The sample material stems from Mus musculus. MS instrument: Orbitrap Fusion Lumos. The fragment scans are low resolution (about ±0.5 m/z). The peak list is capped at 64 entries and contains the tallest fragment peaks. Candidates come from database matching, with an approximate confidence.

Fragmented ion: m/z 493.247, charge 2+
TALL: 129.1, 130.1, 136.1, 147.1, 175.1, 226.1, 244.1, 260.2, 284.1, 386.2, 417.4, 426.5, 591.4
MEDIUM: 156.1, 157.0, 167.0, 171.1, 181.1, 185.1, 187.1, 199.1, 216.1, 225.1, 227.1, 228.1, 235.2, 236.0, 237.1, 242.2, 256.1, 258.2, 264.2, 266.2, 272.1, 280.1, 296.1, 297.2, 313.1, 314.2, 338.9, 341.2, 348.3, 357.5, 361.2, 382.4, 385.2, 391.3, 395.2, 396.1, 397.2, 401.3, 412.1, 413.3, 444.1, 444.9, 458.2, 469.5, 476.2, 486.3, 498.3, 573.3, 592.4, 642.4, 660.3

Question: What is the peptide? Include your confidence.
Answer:
* VQS[Phospho]PPHLK (firm)

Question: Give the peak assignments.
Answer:
147.1: y1 +K
260.2: y2 +L
397.2: y3 +H
591.4: y5 +PP
395.2: b3 +VQS[Phospho]
129.1: y1-18
242.2: y2-18
660.3: y6-98